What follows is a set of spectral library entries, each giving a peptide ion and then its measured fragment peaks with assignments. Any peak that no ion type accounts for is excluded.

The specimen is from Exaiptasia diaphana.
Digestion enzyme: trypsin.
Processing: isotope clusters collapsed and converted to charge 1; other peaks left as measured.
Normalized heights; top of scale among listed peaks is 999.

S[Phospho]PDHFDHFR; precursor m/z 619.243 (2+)
110.072 388 imm. H
112.087 16 imm. R-NH3
120.081 77 imm. F
158.092 25 y1-NH3
167.081 14 b2-H3PO4
175.119 258 y1
213.087 15 int. PD
253.093 68 int. DH
257.140 85 int. HF-CO
282.109 372 b3-H3PO4
285.134 105 int. HF
305.162 22 y2-NH3
322.188 91 y2
400.162 79 int. DHF
419.168 85 b4-H3PO4
442.220 24 y3-NH3
459.246 695 y3
478.212 12 y7-H2O++
487.217 43 y7++
557.244 17 y4-NH3
566.236 56 b5-H3PO4
574.274 281 y4
681.261 173 b6-H3PO4
704.321 18 y5-NH3
721.342 471 y5
818.323 54 b7-H3PO4
840.388 52 y6-H2O
858.401 999 y6
973.426 39 y7
1070.481 72 y8
Match probability: 0.99